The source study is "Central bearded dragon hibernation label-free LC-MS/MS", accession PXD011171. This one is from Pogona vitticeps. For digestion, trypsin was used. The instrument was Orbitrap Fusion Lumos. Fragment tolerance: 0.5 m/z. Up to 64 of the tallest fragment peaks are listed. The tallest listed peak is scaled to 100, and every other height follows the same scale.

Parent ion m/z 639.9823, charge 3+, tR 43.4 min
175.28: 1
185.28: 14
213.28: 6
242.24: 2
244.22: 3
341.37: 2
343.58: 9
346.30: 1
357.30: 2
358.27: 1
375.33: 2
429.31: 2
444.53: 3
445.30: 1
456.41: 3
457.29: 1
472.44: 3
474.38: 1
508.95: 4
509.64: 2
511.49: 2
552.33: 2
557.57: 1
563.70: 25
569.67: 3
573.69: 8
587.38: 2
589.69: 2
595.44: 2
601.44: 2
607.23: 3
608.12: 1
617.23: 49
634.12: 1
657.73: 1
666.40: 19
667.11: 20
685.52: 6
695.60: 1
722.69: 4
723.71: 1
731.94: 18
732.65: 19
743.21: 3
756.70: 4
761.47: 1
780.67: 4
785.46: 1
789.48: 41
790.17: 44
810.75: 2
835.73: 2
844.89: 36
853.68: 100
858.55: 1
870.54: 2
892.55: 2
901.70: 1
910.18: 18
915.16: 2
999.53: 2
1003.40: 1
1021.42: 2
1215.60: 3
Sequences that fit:
#1 VLQDMVSEESDGRPVTR: 0.99
Modifications: none; Theoretical neutral mass: 1916.9262 Da; Mass error: -0.6 ppm; Backbone bonds with an ion: 10 of 16; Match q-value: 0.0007; From protein: PDZ and LIM domain protein 3 (PDLIM3, A0A6J0UD35); Residues: 255-271; Protein's organism: Pogona vitticeps; Precursor neutral mass: 1916.925 Da
Fragment ions:
185.28 → a2+
213.28 → b2+
341.37 → b3+
343.58 → y6++
357.30 → y3-H2O+
444.53 → y8++
456.41 → b4+
457.29 → b4+ 13C
472.44 → y4+
508.95 → y9++
573.69 → y10++
607.23 → y16+++
617.23 → y11++ or b11++
666.40 → y12++
685.52 → y6+
731.94 → y13++
780.67 → y14-H2O++
789.48 → y14++
844.89 → y15-H2O++ or y15-NH3++
853.68 → y15++
910.18 → y16++